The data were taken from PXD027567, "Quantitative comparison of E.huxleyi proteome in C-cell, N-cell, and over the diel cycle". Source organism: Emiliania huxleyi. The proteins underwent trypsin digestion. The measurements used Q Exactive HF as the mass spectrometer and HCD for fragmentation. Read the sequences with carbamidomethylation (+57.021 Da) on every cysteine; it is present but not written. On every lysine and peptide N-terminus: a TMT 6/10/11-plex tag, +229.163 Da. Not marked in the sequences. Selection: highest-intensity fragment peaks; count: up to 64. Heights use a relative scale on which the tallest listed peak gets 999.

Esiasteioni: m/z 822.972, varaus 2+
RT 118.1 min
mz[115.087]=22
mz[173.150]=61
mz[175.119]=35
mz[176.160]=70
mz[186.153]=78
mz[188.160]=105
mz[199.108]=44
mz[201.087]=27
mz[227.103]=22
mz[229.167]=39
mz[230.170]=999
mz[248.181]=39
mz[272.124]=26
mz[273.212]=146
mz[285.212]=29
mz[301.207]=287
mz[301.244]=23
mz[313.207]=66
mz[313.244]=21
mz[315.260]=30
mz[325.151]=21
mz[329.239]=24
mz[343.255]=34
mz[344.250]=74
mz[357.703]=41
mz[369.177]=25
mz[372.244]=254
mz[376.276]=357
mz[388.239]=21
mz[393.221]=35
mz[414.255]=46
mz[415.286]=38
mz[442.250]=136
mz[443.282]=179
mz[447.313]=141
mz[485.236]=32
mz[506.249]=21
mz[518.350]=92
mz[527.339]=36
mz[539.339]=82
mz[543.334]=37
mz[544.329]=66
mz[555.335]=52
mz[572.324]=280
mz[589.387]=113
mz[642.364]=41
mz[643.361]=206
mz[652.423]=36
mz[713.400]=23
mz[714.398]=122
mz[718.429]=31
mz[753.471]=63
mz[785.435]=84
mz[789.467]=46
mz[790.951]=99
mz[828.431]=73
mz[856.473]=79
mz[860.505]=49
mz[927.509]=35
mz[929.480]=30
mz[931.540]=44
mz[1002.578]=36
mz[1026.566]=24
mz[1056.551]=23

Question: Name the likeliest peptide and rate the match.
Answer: AAAEAAAAAEAAAK, probability 0.99

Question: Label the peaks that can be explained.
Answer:
201.087  internal AE
230.170  cleaved tag
272.124  internal AAE
273.212  a1
301.207  b1
344.250  a2
372.244  b2
376.276  y1
415.286  a3
443.282  b3
447.313  y2
518.350  y3
544.329  a4
572.324  b4
589.387  y4
643.361  b5
714.398  b6
718.429  y5
785.435  b7
789.467  y6
856.473  b8
860.505  y7
927.509  b9
931.540  y8
1002.578  y9
1056.551  b10

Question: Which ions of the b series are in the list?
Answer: b1, b2, b3, b4, b5, b6, b7, b8, b9 and b10.

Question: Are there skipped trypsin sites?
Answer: No missed sites.

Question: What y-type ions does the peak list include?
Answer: y1, y2, y3, y4, y5, y6, y7, y8 and y9.

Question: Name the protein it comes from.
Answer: Uncharacterized protein (EMIHUDRAFT_121729, R1CZ51), residues 147 to 160.